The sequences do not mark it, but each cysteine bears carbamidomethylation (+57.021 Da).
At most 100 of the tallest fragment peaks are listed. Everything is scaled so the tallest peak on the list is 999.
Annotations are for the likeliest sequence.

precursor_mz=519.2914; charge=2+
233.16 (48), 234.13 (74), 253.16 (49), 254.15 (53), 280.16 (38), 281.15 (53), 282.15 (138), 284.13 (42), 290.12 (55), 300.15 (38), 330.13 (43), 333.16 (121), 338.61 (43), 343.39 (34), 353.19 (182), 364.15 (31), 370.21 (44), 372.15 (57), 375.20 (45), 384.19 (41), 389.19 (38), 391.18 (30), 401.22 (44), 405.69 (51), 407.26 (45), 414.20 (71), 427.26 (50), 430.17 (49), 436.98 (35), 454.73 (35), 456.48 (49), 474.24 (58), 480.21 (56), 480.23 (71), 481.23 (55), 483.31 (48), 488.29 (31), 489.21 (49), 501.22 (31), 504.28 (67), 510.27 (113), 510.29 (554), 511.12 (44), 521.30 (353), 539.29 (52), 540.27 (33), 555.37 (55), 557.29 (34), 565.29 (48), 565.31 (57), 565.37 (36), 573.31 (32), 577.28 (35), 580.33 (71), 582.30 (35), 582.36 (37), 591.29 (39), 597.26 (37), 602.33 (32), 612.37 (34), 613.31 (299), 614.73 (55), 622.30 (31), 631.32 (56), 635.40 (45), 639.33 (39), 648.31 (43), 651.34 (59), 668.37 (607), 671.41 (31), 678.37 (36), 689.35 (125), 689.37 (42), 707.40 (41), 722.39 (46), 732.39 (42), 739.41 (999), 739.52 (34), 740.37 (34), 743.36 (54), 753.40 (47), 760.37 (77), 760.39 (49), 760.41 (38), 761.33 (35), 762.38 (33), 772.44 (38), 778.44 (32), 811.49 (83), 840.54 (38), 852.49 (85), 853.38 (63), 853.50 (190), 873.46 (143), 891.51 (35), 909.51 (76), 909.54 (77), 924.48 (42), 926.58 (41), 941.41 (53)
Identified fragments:
* 282.15 = b3-NH3
* 333.16 = internal AFN
* 370.21 = b4
* 375.20 = internal NFL
* 407.26 = y3
* 504.28 = y4-NH3
* 510.29 = p-H2O 2+
* 521.30 = y4
* 613.31 = b6-H2O
* 631.32 = b6
* 651.34 = y5-NH3
* 668.37 = y5
* 722.39 = y6-NH3
* 739.41 = y6
* 760.37 = b7-H2O
* 852.49 = y7
* 873.46 = b8-H2O
* 909.51 = y8
Proposed peptide: QGLAFNFLK
Estimated confidence: firm, 99%
Close rivals: none found
Modified residues: none
Formula: C50H76N12O12
Intensity explained: 48%
Bonds covered: 6 of 8
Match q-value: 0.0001
Protein: U3 small nucleolar RNA-associated protein 20 (UTP20, P35194)

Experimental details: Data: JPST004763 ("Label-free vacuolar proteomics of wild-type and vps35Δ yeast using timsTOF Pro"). Taxon: Saccharomyces cerevisiae. Conditions of this sample: strain: BY4741; material: isolated vacuoles; genotype: vps35 deletion; time: stationary phase. Enzymatic digestion was performed using trypsin. The peptides were measured on timsTOF Pro.